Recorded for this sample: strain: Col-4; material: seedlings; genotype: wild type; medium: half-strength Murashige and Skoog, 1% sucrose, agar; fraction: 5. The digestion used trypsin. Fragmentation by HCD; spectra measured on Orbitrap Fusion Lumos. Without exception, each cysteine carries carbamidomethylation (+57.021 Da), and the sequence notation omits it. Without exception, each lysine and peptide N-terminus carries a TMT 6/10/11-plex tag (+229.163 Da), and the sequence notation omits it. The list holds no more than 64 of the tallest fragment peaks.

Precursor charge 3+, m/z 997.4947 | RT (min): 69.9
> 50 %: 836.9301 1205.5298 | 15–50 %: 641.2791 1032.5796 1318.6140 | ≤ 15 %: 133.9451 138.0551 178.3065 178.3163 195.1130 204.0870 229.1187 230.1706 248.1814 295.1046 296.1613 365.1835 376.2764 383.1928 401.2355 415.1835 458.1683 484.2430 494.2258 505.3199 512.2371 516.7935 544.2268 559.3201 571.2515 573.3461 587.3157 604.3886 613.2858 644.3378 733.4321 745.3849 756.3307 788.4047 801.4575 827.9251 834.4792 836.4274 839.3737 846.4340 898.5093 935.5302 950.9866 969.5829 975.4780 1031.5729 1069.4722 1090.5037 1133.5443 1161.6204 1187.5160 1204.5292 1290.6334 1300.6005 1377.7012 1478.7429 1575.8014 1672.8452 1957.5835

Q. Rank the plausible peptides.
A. GNWGTTEDDIPPTSEEPTTEVEK 99%

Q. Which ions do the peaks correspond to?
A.
1205.5298 b9
836.9301 y13^2+
1032.5796 y7
1318.6140 b10
641.2791 int(PPTSEE)
604.3886 y3
376.2764 y1
505.3199 y2
1161.6204 y8
230.1706 whole tag
1090.5037 b8
834.4792 y5
512.2371 int(PPTSE)
827.9251 y13-H2O^2+
745.3849 b5
1672.8452 y13
733.4321 y4
1575.8014 y12
296.1613 int(PPT)
401.2355 b2
975.4780 b7
516.7935 y7^2+
587.3157 b3
1187.5160 b9-H2O
935.5302 y6
644.3378 b4
788.4047 y12^2+
544.2268 int(PTSEE)
1377.7012 y10
846.4340 b6
950.9866 y15^2+
383.1928 int(PPTS)
559.3201 a3
1478.7429 y11
229.1187 int(DI)
415.1835 int(PTSE)
195.1130 int(PP)
1300.6005 b10-H2O